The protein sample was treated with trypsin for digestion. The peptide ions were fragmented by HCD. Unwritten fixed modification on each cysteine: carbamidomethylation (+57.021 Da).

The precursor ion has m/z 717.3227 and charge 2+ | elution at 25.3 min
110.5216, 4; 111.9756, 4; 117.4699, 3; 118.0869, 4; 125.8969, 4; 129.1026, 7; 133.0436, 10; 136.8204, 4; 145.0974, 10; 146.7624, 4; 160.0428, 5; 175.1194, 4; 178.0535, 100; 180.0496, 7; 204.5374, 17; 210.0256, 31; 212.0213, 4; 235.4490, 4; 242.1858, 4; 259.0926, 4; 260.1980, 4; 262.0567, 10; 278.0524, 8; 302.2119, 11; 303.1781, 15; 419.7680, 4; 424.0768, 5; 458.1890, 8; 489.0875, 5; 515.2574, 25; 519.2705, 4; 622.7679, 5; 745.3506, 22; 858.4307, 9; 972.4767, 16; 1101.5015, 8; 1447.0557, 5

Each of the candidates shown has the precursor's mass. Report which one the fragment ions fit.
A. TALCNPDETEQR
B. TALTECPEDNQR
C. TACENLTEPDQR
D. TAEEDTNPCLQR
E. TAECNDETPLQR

C fits best. Matched ions (b and y): 2 for A, 2 for B, 6 for C, 2 for D and 4 for E.

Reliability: high
Peak identities: 133.0436 is C(cam) immonium | 145.0974 is a2 | 175.1194 is y1 | 303.1781 is y2 | 515.2574 is y4 | 622.7679 is y10-NH3 2+ | 745.3506 is y6 | 858.4307 is y7 | 972.4767 is y8